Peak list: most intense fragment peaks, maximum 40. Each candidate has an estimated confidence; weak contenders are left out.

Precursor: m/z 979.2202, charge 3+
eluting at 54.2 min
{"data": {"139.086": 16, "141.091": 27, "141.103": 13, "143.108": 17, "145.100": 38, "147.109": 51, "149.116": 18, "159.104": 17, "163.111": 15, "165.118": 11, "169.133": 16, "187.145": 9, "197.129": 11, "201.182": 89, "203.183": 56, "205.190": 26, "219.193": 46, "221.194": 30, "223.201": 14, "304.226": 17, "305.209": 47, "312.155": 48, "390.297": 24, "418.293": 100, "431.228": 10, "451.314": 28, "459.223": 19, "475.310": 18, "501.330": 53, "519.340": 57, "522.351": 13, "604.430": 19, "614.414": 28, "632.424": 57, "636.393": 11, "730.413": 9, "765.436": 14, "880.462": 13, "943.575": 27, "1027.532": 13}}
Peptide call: [+304.2054]-ITLPVDFVTADK[+304.2054]FDENAK[+304.2054]
Certainty: confident, 99%
Modifications: an iTRAQ 8-plex tag on the N-terminus, an iTRAQ 8-plex tag on K12 and an iTRAQ 8-plex tag on K18
Elemental formula: C113[13C]21H215N30[15N]3O39
Share of listed intensity explained: 53%
Bonds covered: 11 of 17
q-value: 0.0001
From protein: Phosphoglycerate kinase (PGK1, A0A452E122)
Position in protein: 287-304
Organism: Capra hircus
Measured neutral mass: 2934.639 Da
Residues the ladder does not order: P4-D6, F7-D11
Marked peaks: int PV-CO at 169.133, int PV at 197.129, cleaved tag at 305.209, int PVD at 312.155, a1 at 390.297, b1 at 418.293, y1 at 451.314, int PVDF at 459.223, b2-H2O at 501.330, b2 at 519.340, y2 at 522.351, a3 at 604.430, b3-H2O at 614.414, b3 at 632.424, y3 at 636.393, y7++ at 730.413, y4 at 765.436, y5 at 880.462, b6 at 943.575, y6 at 1027.532

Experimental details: The sample derives from Capra hircus. Conditions of this sample: strain: Anhui white goat; material: ovary; itraq mix: prepubertal and pubertal ovaries. The protein sample was treated with trypsin for digestion. Instrument used: Q Exactive HF.